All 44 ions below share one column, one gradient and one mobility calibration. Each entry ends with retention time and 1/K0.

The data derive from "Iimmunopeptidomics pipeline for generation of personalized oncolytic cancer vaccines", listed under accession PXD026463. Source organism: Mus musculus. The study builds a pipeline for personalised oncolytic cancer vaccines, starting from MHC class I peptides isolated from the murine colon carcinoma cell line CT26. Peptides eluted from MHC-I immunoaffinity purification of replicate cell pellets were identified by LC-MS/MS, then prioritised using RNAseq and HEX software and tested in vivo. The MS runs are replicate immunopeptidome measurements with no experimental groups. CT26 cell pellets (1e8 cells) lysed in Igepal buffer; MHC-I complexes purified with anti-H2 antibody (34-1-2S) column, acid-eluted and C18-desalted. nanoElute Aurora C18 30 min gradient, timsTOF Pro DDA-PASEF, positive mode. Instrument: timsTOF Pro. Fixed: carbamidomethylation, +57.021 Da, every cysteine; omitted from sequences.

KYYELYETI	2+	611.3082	21.1	0.948
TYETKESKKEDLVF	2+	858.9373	13.2	1.112
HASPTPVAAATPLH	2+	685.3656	13.3	1.015
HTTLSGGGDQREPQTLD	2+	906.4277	11.7	1.126
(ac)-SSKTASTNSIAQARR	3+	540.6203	9.6	0.866
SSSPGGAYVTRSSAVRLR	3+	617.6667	12.5	0.939
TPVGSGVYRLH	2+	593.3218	12.9	0.945
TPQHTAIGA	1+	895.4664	9.0	0.968
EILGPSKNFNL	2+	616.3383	21.4	0.954
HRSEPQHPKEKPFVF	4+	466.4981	10.6	0.842
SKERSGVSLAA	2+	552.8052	8.8	0.898
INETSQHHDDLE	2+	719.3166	11.3	1.010
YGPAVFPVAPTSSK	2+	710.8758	20.2	0.998
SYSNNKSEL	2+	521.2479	3.9	0.845
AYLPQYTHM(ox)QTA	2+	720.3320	14.8	1.013
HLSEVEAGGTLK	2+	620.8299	11.5	0.979
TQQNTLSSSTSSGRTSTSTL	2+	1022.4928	12.9	1.223
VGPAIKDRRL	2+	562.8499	10.2	0.949
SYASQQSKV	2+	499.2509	2.0	0.823
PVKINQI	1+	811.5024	16.3	1.078
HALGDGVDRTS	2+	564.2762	9.1	0.890
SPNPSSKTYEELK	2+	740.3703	11.1	1.055
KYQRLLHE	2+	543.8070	10.7	0.914
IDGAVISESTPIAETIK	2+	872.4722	22.3	1.119
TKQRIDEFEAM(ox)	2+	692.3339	12.0	1.000
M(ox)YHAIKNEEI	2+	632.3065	11.1	0.963
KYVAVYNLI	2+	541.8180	23.0	0.895
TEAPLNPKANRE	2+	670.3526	9.6	0.979
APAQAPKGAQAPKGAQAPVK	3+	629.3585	10.3	0.974
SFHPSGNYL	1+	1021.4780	15.6	1.199
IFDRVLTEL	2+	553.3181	25.2	0.904
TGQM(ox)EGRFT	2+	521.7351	4.1	0.839
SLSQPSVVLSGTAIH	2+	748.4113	20.4	1.073
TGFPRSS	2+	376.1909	7.4	0.728
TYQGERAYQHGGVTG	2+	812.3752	10.0	1.095
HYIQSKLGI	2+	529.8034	14.4	0.894
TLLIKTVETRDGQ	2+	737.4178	15.0	1.048
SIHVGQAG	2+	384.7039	1.7	0.752
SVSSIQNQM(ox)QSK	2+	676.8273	3.9	0.944
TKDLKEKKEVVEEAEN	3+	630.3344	9.2	0.863
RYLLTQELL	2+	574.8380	23.9	0.932
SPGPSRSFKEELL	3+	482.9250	16.4	0.786
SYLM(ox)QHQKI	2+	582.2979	10.5	0.961
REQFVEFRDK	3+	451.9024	12.4	0.776